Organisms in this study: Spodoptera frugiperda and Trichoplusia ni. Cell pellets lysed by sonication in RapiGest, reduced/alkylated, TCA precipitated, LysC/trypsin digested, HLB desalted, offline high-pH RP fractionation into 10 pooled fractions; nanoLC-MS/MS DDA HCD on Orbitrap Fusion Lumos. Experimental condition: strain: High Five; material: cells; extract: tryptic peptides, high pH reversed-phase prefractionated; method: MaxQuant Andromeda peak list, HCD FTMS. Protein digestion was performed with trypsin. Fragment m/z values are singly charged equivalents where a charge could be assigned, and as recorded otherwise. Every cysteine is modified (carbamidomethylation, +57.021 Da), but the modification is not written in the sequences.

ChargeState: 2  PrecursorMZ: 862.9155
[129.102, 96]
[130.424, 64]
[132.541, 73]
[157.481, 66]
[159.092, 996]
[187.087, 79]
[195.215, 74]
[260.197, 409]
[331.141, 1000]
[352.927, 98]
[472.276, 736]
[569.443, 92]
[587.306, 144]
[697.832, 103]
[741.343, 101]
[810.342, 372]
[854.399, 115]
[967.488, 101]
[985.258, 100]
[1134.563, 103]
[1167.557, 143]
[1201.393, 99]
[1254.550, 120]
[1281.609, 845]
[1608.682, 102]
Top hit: SGWINSNLEHDPDLK (confidence 0.90)
Precursor mass error: -0.1 ppm | Share of listed intensity explained: 72% | Bonds covered: 6 of 14 | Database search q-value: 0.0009 | Order taken from the database: S1-W3, S6-H10, P12-D13, L14-K15
Explained peaks:
260.197,y2
472.276,y4
587.306,y5
1167.557,y10
1281.609,y11
331.141,b3
129.102,y1-H2O
854.399,parent-NH3 2+
159.092,imm. W